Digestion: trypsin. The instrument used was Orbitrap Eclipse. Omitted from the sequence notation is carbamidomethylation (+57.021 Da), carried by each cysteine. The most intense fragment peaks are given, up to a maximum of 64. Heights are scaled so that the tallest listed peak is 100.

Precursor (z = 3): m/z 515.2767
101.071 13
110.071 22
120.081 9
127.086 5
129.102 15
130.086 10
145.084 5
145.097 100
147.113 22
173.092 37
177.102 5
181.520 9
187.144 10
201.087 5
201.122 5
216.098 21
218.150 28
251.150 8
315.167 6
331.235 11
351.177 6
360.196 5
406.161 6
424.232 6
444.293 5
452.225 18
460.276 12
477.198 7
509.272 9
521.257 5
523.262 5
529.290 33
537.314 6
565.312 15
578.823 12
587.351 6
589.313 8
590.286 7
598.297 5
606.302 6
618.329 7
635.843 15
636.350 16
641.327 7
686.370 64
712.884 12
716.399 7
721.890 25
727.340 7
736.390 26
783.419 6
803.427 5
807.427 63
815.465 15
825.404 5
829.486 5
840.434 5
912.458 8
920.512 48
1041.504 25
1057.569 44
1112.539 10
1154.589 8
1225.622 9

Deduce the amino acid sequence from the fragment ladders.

With m/z 515.2767 and charge 3+, the precursor has a neutral mass of 1542.808 Da.

y ions: C-terminus first, starting mass water plus a proton (19.018):
y1 147.113: +128.095 = K
y2 218.150: +71.037 = A
y3 331.235: +113.085 = L/I
y4 460.276: +129.041 = E
y5 589.313: +129.037 = E
y6 736.390: +147.077 = F
y7 807.427: +71.037 = A
y8 920.512: +113.085 = L/I
y9 1057.569: +137.057 = H
The last y ion falls 486.25 short of MH+, which corresponds to a gap (residues unknown)

Combined: [486.25 Da]HLAFEELAK. These steps give only the mass of each gap. L stands for leucine or isoleucine, which have the same mass.

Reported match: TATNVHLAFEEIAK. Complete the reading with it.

Gap 486.25 -> TATNV (486.244)
Whole peptide: calculated 1542.804 Da, measured 1542.808.

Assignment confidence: almost certain, 99%
Assigned peaks:
m/z 145.097: a2
m/z 686.370: y12++
m/z 807.427: y7
m/z 920.512: y8
m/z 1057.569: y9
m/z 173.092: b2
m/z 529.290: y9++
m/z 218.150: y2
m/z 736.390: y6
m/z 721.890: y13++
m/z 147.113: y1
m/z 110.071: immonium H
m/z 216.098: internal TN
m/z 452.225: internal TNVH
m/z 636.350: y11++ M+1
m/z 635.843: y11++
m/z 129.102: y1-H2O
m/z 578.823: y10++
m/z 460.276: y4
m/z 712.884: y13-H2O++
m/z 331.235: y3
m/z 130.086: y1-NH3
m/z 120.081: immonium F
m/z 509.272: precursor-H2O+++
m/z 251.150: internal HL
m/z 589.313: y5
m/z 477.198: internal AFEE
m/z 406.161: internal FEE
m/z 315.167: internal TNV
m/z 424.232: y11+++
m/z 606.302: b6-H2O
m/z 351.177: internal NVH
m/z 598.297: b11-H2O++
m/z 360.196: b7-H2O++
m/z 201.122: y2-NH3